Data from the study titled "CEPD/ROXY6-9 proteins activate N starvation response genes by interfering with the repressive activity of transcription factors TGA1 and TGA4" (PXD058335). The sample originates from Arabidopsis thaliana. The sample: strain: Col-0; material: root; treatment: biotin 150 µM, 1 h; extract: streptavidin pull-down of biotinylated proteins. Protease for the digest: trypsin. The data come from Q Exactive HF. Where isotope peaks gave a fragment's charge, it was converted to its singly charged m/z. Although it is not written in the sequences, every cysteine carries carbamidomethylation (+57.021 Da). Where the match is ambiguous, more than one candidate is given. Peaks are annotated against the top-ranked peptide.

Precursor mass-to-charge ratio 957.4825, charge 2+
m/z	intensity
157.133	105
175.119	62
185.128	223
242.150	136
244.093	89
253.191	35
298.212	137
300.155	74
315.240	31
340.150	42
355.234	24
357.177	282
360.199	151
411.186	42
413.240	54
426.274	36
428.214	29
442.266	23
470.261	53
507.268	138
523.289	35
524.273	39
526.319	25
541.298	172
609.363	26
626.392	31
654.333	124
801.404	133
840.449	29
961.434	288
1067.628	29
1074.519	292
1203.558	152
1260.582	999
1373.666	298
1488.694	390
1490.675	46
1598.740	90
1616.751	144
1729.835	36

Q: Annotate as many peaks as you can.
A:
mz,ion
175.119,y_1 +R
360.199,y_3 +GQ
507.268,y_4 +F
654.333,y_5 +F
801.404,y_6 +F
961.434,y_7 +C
1074.519,y_8 +L
1203.558,y_9 +E
1260.582,y_10 +G
1373.666,y_11 +I
1488.694,y_12 +D
1616.751,y_13 +Q
1729.835,y_14 +L
185.128,b_2 +AL
298.212,b_3 +L
426.274,b_4 +Q
541.298,b_5 +D
840.449,b_8 +IGE
1598.740,y_13-H2O
523.289,b_5-H2O
524.273,b_5-NH3
157.133,a_2
242.150,int LQ
244.093,int QD
300.155,int IGE
355.234,int LLQ
357.177,int LQD
413.240,int IGEL
470.261,int LLQD

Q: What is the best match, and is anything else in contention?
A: ALLQDIGELCFFFGQR
Conf.: almost certain

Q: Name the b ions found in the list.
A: b2, b3, b4, b5 and b8.

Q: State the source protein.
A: Serine/threonine-protein kinase VPS15 (VPS15, Q9M0E5), residues 632 to 647 (not unique: other genes encoding it, 3).

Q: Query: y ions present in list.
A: y1, y3, y4, y5, y6, y7, y8, y9, y10, y11, y12, y13 and y14.

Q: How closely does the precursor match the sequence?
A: The error is -0.1 ppm relative to the theoretical m/z of 957.4826.